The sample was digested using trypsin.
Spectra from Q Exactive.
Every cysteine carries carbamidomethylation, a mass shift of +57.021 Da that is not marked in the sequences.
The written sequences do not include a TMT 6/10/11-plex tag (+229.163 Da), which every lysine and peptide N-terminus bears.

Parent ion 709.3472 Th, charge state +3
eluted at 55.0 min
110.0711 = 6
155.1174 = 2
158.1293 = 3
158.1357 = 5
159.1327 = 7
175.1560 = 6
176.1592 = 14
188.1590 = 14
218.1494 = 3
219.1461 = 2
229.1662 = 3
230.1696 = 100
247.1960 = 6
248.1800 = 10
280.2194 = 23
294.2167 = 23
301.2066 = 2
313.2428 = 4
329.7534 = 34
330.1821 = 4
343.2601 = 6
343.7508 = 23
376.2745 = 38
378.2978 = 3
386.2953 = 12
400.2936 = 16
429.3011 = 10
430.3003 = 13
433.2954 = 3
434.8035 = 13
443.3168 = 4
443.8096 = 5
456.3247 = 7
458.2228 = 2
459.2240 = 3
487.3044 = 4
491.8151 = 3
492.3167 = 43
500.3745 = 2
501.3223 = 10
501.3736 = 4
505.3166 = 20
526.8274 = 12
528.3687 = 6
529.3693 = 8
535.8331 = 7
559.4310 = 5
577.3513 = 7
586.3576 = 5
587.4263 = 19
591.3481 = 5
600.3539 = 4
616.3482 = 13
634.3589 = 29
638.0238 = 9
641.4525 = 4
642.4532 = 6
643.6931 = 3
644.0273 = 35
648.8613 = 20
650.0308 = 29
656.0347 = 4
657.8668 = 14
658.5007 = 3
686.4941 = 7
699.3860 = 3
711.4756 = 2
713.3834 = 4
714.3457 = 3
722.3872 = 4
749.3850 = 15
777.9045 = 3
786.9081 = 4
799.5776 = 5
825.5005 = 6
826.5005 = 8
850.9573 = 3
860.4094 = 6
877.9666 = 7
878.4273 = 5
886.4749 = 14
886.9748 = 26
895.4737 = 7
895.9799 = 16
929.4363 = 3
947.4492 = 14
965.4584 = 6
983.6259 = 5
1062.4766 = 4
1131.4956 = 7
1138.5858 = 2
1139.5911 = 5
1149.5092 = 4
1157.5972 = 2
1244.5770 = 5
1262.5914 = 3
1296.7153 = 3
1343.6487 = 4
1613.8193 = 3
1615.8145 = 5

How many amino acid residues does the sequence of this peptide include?
Its length is 11 residues.

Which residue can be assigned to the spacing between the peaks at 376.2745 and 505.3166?
With a residue mass of 129.0426, glutamate (E) matches the gap of 129.0421.

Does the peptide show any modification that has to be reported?
Yep: phosphorylation on S4 and phosphorylation on S6.

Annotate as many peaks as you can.
376.2745: y1 +K, 505.3166: y2 +E, 634.3589: y3 +E, 749.3850: y4 +D, 878.4273: y5 +E, 587.4263: b1 +K, 294.2167: b1++, 686.4941: b2 +V, 343.7508: b2++, 799.5776: b3 +L, 400.2936: b3++, 487.3044: y2-H2O, 616.3482: y3-H2O, 860.4094: y5-H2O, 947.4492: y6-H3PO4, 1062.4766: y7-H3PO4, 434.8035: b4-H3PO4++, 983.6259: b5-H3PO4, 492.3167: b5-H3PO4++, 559.4310: a1, 658.5007: a2, 230.1696: intact tag

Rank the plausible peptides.
KVLS(ph)DS(ph)EDEEK - 99%